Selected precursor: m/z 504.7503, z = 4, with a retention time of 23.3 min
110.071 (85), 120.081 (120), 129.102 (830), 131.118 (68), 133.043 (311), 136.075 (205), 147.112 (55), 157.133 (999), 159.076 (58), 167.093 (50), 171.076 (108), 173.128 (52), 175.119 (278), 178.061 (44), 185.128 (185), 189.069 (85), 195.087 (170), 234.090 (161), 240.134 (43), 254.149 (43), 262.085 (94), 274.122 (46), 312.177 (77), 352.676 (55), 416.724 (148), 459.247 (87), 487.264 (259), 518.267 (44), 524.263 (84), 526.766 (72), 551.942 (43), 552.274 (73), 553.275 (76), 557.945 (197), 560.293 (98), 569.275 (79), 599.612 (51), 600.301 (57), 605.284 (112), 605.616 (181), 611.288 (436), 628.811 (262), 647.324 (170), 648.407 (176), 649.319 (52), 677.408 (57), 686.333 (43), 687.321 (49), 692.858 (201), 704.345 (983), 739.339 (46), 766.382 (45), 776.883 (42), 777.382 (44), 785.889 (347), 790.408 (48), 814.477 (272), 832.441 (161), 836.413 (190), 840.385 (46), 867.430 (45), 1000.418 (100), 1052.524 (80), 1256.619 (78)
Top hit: ALC(cam)TGEKGFGYKGSTFHR (prob. 0.99)
PTMs: carbamidomethylation on C3 | Elemental formula: C89H134N26O26S | Calculated monoisotopic mass: 2014.9683 Da | Precursor mass error: +1.9 ppm | Explained intensity: 66% | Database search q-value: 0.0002 | Protein's organism: Homo sapiens | Measured neutral mass: 2014.972 Da | Stretches of unproven order: A1-L2, G5-E6, G10-Y11
Annotation: 157.133: a2; 704.345: y6; 611.288: y16^3; 785.889: y14^2; 133.043: C(cam) immonium; 175.119: y1; 628.811: y11^2; 136.075: Y immonium; 692.858: y12^2; 557.945: y15^3; 836.413: y15^2; 185.128: b2; 647.324: y5; 234.090: internal-C(cam)T-CO; 832.441: y7; 416.724: y7^2; 120.081: F immonium; 560.293: y4; 262.085: internal-C(cam)T; 459.247: y3; 110.071: H immonium; 524.263: y14^3; 1052.524: y9; 1256.619: y11; 312.177: y2; 526.766: y9^2; 159.076: internal-TG; 600.301: y10^2; 352.676: y6^2; 687.321: y6-NH3; 274.122: internal-LC(cam); 777.382: y14-NH3^2; 686.333: y6-H2O; 776.883: y14-H2O^2

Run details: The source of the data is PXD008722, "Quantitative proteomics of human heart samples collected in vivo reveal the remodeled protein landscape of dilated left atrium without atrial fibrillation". organism=Homo sapiens. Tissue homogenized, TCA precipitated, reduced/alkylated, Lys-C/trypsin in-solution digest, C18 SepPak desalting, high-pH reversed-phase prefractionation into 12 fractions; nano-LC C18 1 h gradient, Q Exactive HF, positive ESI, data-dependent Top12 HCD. Sample conditions: material: right atrium biopsy; clinical group: mitral valve regurgitation; fraction: 1. Peptides were generated by digestion with trypsin. Ions fragmented via HCD.